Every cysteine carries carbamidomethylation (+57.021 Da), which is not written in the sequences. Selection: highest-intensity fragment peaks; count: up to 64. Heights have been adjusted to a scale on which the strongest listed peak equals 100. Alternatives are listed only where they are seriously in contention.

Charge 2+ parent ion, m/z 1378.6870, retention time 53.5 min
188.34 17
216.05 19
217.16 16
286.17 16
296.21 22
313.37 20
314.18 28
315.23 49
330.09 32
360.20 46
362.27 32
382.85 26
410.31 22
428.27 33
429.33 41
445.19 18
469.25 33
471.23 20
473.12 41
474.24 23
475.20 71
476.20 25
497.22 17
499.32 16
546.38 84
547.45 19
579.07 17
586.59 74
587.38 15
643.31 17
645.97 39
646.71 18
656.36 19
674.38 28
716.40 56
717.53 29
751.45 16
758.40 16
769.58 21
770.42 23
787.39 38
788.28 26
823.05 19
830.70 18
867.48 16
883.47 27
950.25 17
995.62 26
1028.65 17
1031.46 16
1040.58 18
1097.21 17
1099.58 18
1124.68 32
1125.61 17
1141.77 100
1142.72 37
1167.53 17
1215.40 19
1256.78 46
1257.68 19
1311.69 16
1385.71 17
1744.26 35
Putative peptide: [Acetyl]-ASLNPFDLLGDDAEDPSQLAVALSQK (fairly high, 90%)
PTMs: acetylation on the N-terminus
Calculated mass: 2755.3552 Da
Cleavages seen: 10 of 25
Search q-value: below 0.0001
Taxon: Arabidopsis thaliana
Order not shown by the fragments: A1-L3, P5-D7, L8-A13, P16-L19, A20-V21, S24-K26
Identified fragments:
188.34 17 ?
216.05 19 ?
217.16 16 ?
286.17 16 a3
296.21 22 b3-H2O
313.37 20 ?
314.18 28 b3
315.23 49 ?
330.09 32 ?
360.20 46 ?
362.27 32 y3
382.85 26 ?
410.31 22 b4-H2O
428.27 33 b4
429.33 41 ?
445.19 18 ?
469.25 33 ?
471.23 20 ?
473.12 41 ?
474.24 23 ?
475.20 71 y4
476.20 25 y4 iso1
497.22 17 ?
499.32 16 ?
546.38 84 y5
547.45 19 y5 iso1
579.07 17 ?
586.59 74 ?
587.38 15 ?
643.31 17 ?
645.97 39 ?
646.71 18 ?
656.36 19 ?
674.38 28 ?
716.40 56 y7
717.53 29 y7 iso1
751.45 16 ?
758.40 16 ?
769.58 21 ?
770.42 23 b7-NH3
787.39 38 b7
788.28 26 ?
823.05 19 ?
830.70 18 ?
867.48 16 ?
883.47 27 b8-NH3
950.25 17 ?
995.62 26 b9-H2O
1028.65 17 ?
1031.46 16 ?
1040.58 18 ?
1097.21 17 ?
1099.58 18 ?
1124.68 32 y11-NH3
1125.61 17 y11-NH3 iso1
1141.77 100 y11
1142.72 37 y11 iso1
1167.53 17 b11-H2O
1215.40 19 ?
1256.78 46 y12
1257.68 19 y12 iso1
1311.69 16 ?
1385.71 17 y13
1744.26 35 ?

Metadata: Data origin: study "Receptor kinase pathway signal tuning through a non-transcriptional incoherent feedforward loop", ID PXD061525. Species: Arabidopsis thaliana. Experimental condition: treatment: CLE45 peptide; material: roots; dose: 20 nM; time: 3 h treatment; extract: anti-GFP immunoprecipitate, gel lane 15-250 kDa. The peptides result from digestion with trypsin. The instrument used was Orbitrap Fusion. Fragment masses are of low resolution, good to about 0.5 m/z.